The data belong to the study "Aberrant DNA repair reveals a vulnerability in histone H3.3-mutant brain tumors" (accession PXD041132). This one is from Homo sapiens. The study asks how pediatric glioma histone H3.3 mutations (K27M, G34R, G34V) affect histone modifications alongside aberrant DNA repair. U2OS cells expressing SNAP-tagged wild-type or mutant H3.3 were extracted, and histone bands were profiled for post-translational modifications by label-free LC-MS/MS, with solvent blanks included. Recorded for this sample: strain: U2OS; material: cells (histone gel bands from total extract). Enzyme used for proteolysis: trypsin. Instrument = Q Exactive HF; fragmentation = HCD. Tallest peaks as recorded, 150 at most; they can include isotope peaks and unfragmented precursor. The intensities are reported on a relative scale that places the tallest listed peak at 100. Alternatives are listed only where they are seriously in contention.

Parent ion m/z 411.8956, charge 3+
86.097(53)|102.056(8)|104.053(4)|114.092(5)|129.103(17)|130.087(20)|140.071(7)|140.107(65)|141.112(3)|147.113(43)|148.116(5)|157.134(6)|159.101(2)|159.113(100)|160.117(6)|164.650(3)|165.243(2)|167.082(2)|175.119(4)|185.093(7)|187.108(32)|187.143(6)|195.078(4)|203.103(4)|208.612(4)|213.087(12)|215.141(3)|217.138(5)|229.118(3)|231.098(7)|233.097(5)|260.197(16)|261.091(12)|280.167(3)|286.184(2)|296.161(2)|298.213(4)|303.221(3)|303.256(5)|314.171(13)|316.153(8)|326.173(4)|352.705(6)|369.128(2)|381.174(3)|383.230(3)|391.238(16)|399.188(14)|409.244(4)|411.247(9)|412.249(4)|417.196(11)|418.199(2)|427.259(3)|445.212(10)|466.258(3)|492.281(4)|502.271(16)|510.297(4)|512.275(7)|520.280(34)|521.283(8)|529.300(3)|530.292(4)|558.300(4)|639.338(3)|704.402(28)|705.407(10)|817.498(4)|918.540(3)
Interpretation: SVETLK(prop)EMIK
Certainty: 90%
Calculated monoisotopic mass: 1232.6686 Da | Error: -3.0 ppm | Share of listed intensity explained: 76% | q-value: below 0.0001 | From protein: Pyruvate kinase PKM (PKM, P14618) | Position in protein: 57-66 | Species: Homo sapiens | Precursor neutral mass: 1232.665 Da | Order taken from the database: S1-V2
Annotation: immonium L/I at 86.097; immonium E at 102.056; immonium M at 104.053; y1-H2O at 129.103; y1-NH3 at 130.087; y1 at 147.113; y1 isotope at 148.116; a2 at 159.113; a2 isotope at 160.117; b2 at 187.108; internal TL-CO at 187.143; internal ET-CO at 203.103; internal ET-H2O at 213.087; internal TL at 215.141; internal VE at 229.118; internal ET at 231.098; internal EM-CO at 233.097; y2 at 260.197; internal EM at 261.091; internal K(prop)E-H2O at 296.161; internal LK(prop) at 298.213; internal K(prop)E at 314.171; b3 at 316.153; y5++ at 352.705; y3 at 391.238; b4-H2O at 399.188; y6++ at 409.244; b4 at 417.196; b4 isotope at 418.199; internal LK(prop)E at 427.259; internal K(prop)EM at 445.212; y4-H2O at 502.271; b5-H2O at 512.275; y4 at 520.280; y4 isotope at 521.283; internal LK(prop)EM at 558.300; y5 at 704.402; y5 isotope at 705.407; y6 at 817.498; y7 at 918.540